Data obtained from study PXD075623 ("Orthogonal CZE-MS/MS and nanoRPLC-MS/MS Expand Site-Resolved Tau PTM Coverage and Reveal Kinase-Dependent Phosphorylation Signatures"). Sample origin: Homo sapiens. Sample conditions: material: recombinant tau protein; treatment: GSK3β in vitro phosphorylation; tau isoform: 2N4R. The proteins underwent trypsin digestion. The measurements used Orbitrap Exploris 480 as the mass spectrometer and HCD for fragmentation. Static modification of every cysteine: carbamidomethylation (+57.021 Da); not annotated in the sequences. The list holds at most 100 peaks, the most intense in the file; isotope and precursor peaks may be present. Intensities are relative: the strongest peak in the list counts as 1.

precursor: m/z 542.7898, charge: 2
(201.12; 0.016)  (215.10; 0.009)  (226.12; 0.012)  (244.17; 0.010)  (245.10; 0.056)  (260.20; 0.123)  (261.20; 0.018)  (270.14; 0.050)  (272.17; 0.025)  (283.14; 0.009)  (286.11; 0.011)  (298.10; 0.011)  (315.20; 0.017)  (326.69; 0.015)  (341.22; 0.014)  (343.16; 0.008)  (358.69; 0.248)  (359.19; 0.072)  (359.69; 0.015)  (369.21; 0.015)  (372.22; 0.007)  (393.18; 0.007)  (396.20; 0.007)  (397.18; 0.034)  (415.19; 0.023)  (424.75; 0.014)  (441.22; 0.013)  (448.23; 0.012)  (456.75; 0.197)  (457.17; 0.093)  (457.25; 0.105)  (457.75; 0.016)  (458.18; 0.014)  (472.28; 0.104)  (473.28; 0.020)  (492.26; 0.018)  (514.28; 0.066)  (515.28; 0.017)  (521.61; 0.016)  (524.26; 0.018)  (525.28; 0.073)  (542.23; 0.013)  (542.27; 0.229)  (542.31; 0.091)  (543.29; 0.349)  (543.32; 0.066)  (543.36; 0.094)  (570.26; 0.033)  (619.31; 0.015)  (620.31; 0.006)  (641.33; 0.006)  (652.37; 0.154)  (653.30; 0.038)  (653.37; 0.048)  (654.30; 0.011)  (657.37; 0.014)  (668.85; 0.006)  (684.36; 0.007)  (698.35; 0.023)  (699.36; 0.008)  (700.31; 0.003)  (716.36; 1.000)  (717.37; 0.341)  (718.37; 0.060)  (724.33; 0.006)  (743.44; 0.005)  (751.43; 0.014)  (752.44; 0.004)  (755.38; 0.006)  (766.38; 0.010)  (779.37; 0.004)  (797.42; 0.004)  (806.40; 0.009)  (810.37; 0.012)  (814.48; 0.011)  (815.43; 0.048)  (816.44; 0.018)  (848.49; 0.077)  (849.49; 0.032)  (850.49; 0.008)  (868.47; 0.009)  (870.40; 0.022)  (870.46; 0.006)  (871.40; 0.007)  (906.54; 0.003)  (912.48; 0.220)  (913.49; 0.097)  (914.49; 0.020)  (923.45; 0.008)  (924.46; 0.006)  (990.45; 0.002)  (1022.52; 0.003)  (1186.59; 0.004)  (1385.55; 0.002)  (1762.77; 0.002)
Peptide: TAPVPM[+15.9949]PDLK
Probability: 99%
PTMs: oxidation on M6
Formula: C48H81N11O15S
Mass error: +1.5 ppm
Backbone bonds with an ion: 7 of 9
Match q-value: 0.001
From protein: Microtubule-associated protein tau (MAPT, P10636)
Species: Homo sapiens
Neutral mass: 1083.565 Da
Termini: one end was not made by the enzyme
Interpreted peaks:
ion	m/z
y2	260.20
y4	472.28
y5	619.31
y6	716.36
y6++	358.69
y7	815.43
y8	912.48
y8++	456.75
y9++	492.26
b3	270.14
b4	369.21
y6-CH4SO	652.37
y6-H2O	698.35
y6-CH4SO++	326.69
y7-CH4SO	751.43
y7-H2O	797.42
y8-CH4SO	848.49
y8-CH4SO++	424.75
y8-NH3++	448.23
a4	341.22
internal-PM[+15.9949]	245.10
internal-PVPM[+15.9949]	441.22
internal-PM[+15.9949]PD	457.17
internal-PM[+15.9949]PDL	570.26
internal-PVPM[+15.9949]PD	653.30
y2 isotope	261.20
y6++ isotope	359.19
y6++ 2nd isotope	359.69
y8++ isotope	457.25
y8++ 2nd isotope	457.75
internal-PM[+15.9949]PD isotope	458.18
y4 isotope	473.28
y5 isotope	620.31
y6-CH4SO isotope	653.37
internal-PVPM[+15.9949]PD isotope	654.30
y6-H2O isotope	699.36
y6 isotope	717.37
y6 2nd isotope	718.37
y7-CH4SO isotope	752.44
y7 isotope	816.44
y8-CH4SO isotope	849.49
y8-CH4SO 2nd isotope	850.49
y8 isotope	913.49
y8 2nd isotope	914.49